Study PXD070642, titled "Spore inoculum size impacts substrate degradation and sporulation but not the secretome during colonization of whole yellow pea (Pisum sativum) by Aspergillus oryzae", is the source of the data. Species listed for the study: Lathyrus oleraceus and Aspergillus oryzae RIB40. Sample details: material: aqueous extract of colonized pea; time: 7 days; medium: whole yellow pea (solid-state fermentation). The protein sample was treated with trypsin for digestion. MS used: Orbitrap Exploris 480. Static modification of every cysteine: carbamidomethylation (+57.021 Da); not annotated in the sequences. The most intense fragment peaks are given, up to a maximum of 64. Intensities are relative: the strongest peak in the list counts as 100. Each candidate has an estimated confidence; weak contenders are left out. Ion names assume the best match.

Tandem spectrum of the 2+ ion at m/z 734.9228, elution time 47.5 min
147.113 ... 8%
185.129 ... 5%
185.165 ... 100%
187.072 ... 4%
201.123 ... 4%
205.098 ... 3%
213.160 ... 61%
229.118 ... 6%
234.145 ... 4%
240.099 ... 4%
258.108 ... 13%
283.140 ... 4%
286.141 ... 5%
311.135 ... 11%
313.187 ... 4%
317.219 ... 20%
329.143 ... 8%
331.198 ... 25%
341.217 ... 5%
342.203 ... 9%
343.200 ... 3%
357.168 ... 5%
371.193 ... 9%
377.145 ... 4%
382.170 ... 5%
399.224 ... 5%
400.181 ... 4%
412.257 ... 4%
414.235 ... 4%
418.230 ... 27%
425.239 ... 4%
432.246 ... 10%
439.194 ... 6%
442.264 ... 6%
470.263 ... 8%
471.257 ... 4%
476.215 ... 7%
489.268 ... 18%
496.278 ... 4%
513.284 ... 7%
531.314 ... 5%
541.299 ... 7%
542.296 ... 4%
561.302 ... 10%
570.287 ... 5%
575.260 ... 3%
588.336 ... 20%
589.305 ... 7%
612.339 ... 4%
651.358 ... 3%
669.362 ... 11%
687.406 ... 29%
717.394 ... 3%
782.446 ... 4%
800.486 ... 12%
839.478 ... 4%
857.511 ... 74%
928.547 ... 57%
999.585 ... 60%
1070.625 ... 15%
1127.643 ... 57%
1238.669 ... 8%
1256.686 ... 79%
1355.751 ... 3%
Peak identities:
| m/z | ion |
|---|---|
| 147.113 | y1 |
| 234.145 | y2 |
| 331.198 | y3 |
| 418.230 | y4 |
| 489.268 | y5 |
| 588.336 | y6 |
| 687.406 | y7 |
| 800.486 | y8 |
| 857.511 | y9 |
| 928.547 | y10 |
| 999.585 | y11 |
| 1070.625 | y12 |
| 1127.643 | y13 |
| 1256.686 | y14 |
| 1355.751 | y15 |
| 213.160 | b2 |
| 342.203 | b3 |
| 399.224 | b4 |
| 470.263 | b5 |
| 541.299 | b6 |
| 612.339 | b7 |
| 669.362 | b8 |
| 782.446 | b9 |
| 313.187 | y3-H2O |
| 471.257 | y5-H2O |
| 1238.669 | y14-H2O |
| 185.165 | a2 |
| 442.264 | a5 |
| 187.072 | EG internal |
| 201.123 | VE-CO internal |
| 229.118 | VE internal |
| 240.099 | EGA-H2O internal |
| 258.108 | EGA internal |
| 286.141 | VEG internal |
| 341.217 | AGIV internal |
Matches:
* LVEGAAAGIVVASPSK - 99%
Modifications: none
Formula: C65H113N17O21
Calculated mass: 1467.8297 Da
Precursor error: +0.9 ppm
Explained intensity: 82%
Bonds covered: 15 of 15
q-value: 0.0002
Protein match: glucan 1,4-alpha-glucosidase (AO090003000321, Q2ULP9)
Location: 55-70
Organism: Aspergillus oryzae
Residues whose order the peaks leave open: none